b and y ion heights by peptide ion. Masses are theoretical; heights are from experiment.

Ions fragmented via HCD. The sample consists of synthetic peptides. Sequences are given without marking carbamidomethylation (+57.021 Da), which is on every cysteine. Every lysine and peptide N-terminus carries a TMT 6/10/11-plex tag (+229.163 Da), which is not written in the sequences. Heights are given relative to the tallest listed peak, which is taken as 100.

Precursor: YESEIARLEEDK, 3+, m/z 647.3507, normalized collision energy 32
376.276 100 y1
393.234 25 b1
491.303 38 y2
522.276 25 b2
539.790 38 b7++
601.851 62 y8++
620.345 62 y3
660.854 25 b9++
709.888 38 y10++
725.375 25 b10++
738.351 75 b4
749.388 38 y4
774.409 38 y11++
782.888 100 b11++
851.435 38 b5
862.472 38 y5
922.472 12 b6

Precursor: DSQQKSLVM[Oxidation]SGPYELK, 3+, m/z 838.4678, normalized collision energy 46
345.197 77 b1
376.276 100 y1
432.229 24 b2
489.360 51 y2
523.306 33 b5++
560.288 41 b3
566.822 59 b6++
618.402 25 y3
623.364 41 b7++
672.898 20 b8++
688.346 39 b4
781.466 10 y4
878.518 18 y5
935.540 21 y6
948.500 6 b13++
1022.572 10 y7
1045.604 10 b5
1132.636 11 b6
1245.720 6 b7

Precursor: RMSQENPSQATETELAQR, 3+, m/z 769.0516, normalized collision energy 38
175.119 35 y1
193.639 5 b1++
302.676 6 b3++
303.178 9 y2
366.705 8 b4++
374.215 17 y3
386.271 6 b1
431.226 53 b5++
474.243 23 y8++
487.299 33 y4
488.248 100 b6++
536.774 36 b7++
580.290 61 b8++
604.344 3 b3
616.341 15 y5
644.319 55 b9++
665.833 9 y12++
679.838 24 b10++
717.389 55 y6
730.362 8 b11++
732.402 6 b4
794.883 12 b12++
845.407 12 b13++
846.432 38 y7
861.445 20 b5
909.928 17 b14++
947.479 67 y8
966.470 5 b15++
975.488 56 b6
1018.516 59 y9
1066.018 3 b17++
1146.575 23 y10
1159.573 8 b8
1233.607 15 y11
1330.660 14 y12

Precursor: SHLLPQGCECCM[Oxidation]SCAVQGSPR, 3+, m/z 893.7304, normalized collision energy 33
175.119 7 y1
272.172 22 y2
284.176 3 b3++
317.202 5 b1
340.718 6 b4++
359.204 6 y3
416.225 30 y4
453.274 5 b6++
454.261 25 b2
481.785 4 b7++
544.284 34 y5
561.800 3 b8++
567.345 51 b3
626.321 4 b9++
643.352 14 y6
680.429 100 b4
706.337 3 b10++
714.389 13 y7
786.352 4 b11++
874.420 11 y8
905.541 8 b6
961.452 20 y9
1000.381 6 y17++
1108.487 5 y10
1204.510 4 b19++
1251.635 3 b9
1268.518 2 y11

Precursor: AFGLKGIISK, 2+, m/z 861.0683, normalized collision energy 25
301.207 48 b1
376.276 60 y1
448.276 42 b2
463.308 100 y2
505.297 18 b3
552.381 17 y6++
573.376 11 b7++
576.392 59 y3
618.381 29 b4
629.918 22 b8++
637.434 41 y8++
673.434 13 b9++
689.476 11 y4
710.968 95 y9++
746.497 85 y5
975.639 78 b5
1032.661 13 b6
1103.755 36 y6
1145.745 49 b7
1216.839 12 y7
1258.829 82 b8
1273.861 40 y8
1345.861 31 b9
1420.929 29 y9

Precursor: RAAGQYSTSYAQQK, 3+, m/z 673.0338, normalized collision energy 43
193.639 3 b1++
264.676 3 b3++
293.187 9 b4++
357.216 41 b5++
376.276 100 y1
386.271 11 b1
438.748 31 b6++
457.308 3 b2
482.264 45 b7++
504.334 76 y2
528.346 3 b3
532.788 34 b8++
576.304 39 b9++
585.367 13 b4
632.393 41 y3
657.836 9 b10++
693.354 5 b11++
703.430 52 y4
713.426 28 b5
757.383 3 b12++
866.493 11 y5
876.489 7 b6
953.525 9 y6
963.521 6 b7
1054.573 4 y7
1064.569 3 b8
1151.601 8 b9
1314.664 2 b10

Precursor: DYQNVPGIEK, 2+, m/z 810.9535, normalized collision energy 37
345.197 39 b1
376.276 29 y1
505.318 18 y2
508.260 18 b2
618.402 5 y3
636.319 33 b3
675.424 9 y4
750.362 84 b4
772.477 100 y5
849.430 34 b5
871.545 8 y6
946.483 1 b6
985.588 5 y7
1003.505 4 b7
1113.646 2 y8
1116.589 3 b8
1245.631 2 b9
1276.710 2 y9

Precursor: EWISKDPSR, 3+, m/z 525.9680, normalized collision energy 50
175.119 49 y1
262.151 5 y2
359.213 100 b1
545.292 21 b2
609.350 2 b6++
658.376 6 b3
745.408 3 b4

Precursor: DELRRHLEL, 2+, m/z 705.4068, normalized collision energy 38
345.197 66 b1
374.229 9 y3
412.248 7 y6++
450.267 5 b5++
468.791 20 y7++
474.240 32 b2
511.287 25 y4
518.796 16 b6++
533.312 93 y8++
575.338 20 b7++
587.324 14 b3
639.859 100 b8++
667.389 30 y5
743.425 7 b4
823.490 7 y6
936.574 9 y7
1065.616 7 y8

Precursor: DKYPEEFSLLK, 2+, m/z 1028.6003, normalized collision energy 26
345.197 13 b1
376.276 37 y1
489.360 15 y2
602.444 7 y3
689.476 6 y4
702.455 11 b2
784.424 3 b9++
836.544 11 y5
840.966 13 b10++
856.505 100 y10++
865.518 33 b3
965.587 9 y6
1091.614 7 b5
1191.682 33 y8
1220.656 9 b6
1354.746 11 y9
1367.725 4 b7
1454.757 4 b8
1567.841 5 b9
1680.925 11 b10
1712.004 4 y10

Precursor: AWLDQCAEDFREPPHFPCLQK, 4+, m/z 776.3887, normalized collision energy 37
301.207 13 b1
376.276 46 y1
389.228 5 y4++
437.755 50 y5++
487.287 20 b2
504.334 50 y2
511.289 8 y6++
579.818 2 y7++
595.654 1 y12+++
600.371 19 b3
617.418 41 y3
676.871 5 y9++
694.662 6 b15+++
715.398 38 b4
777.449 31 y4
811.385 14 b11++
819.443 2 y11++
843.456 15 b5
874.502 87 y5
875.906 100 b12++
892.977 3 y12++
924.433 28 b13++
950.490 3 y13++
972.959 6 b14++
1003.487 5 b6
1021.570 9 y6
1041.489 41 b15++
1050.530 2 y15++
1074.524 4 b7
1115.023 8 b16++
1158.629 2 y7
1318.594 18 b9

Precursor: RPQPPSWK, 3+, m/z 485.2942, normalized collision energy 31
193.639 3 b1++
242.166 4 b2++
281.681 1 y2++
306.195 22 b3++
354.721 16 b4++
373.724 7 y4++
376.276 21 y1
386.271 7 b1
403.248 8 b5++
422.250 61 y5++
446.764 7 b6++
483.324 8 b2
534.806 2 y7++
539.803 5 b7++
562.355 16 y2
611.383 12 b3
649.387 100 y3
746.440 35 y4
843.493 19 y5
892.520 2 b6
1068.604 2 y7
1078.599 1 b7

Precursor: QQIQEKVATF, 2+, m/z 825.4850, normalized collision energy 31
267.134 3 y2
358.229 43 b1
486.287 44 b2
599.371 34 b3
607.369 64 b6++
656.903 85 b7++
692.422 100 b8++
727.430 26 b4
742.945 61 b9++
794.497 27 y5
856.473 34 b5
923.540 19 y6
1051.599 27 y7
1164.683 18 y8
1213.730 2 b6
1292.741 24 y9
1312.799 4 b7
1383.836 2 b8

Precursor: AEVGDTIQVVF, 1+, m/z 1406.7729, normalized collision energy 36
301.207 16 b1
430.250 52 b2
529.318 22 b3
586.340 10 b4
701.367 100 b5
802.414 51 b6
915.498 27 b7
1043.557 41 b8
1142.625 7 b9
1241.694 1 b10